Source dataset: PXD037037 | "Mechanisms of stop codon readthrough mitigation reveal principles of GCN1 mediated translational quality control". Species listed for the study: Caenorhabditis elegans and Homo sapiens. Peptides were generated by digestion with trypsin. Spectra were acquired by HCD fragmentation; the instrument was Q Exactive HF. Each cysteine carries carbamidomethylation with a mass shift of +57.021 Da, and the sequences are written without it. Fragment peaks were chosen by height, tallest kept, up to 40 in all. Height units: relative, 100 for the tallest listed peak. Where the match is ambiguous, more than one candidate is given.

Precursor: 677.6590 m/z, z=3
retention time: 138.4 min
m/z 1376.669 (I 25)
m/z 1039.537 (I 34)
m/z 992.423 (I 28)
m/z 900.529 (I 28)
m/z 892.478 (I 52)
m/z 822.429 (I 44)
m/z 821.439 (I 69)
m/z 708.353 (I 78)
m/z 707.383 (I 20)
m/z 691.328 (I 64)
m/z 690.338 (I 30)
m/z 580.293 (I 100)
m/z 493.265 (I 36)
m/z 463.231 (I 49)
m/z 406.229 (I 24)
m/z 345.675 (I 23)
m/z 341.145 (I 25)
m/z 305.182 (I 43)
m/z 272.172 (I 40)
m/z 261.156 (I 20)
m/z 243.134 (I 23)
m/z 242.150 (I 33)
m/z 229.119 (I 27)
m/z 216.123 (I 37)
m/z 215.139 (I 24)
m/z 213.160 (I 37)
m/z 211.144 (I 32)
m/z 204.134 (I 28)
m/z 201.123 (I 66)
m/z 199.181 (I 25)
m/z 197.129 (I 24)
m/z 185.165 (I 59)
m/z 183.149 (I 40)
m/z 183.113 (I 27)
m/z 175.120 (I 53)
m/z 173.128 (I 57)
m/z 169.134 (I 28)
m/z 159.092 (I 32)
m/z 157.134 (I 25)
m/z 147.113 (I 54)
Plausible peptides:
1. VTSMDSELEFAIQSSTTGK (0.99)
PTMs: none | Formula: C85H139N21O34S | Error: +1.9 ppm | Bonds covered: 11 of 18 | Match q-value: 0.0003 | Source protein: Moesin/ezrin/radixin homolog 1 (erm-1, G5EGU8) | Residues: 10-28 | Organism: Caenorhabditis elegans
Peak assignments: 147.113 y1, 173.128 a2, 183.113 b2-H2O, 201.123 b2, 204.134 y2, 215.139 internal EL-CO, 242.150 internal IQ, 243.134 internal EL, 305.182 y3, 345.675 y7-H2O 2+, 406.229 y4, 493.265 y5, 580.293 y6, 690.338 y7-H2O, 691.328 y7-NH3, 708.353 y7, 821.439 y8, 892.478 y9, 992.423 b9, 1039.537 y10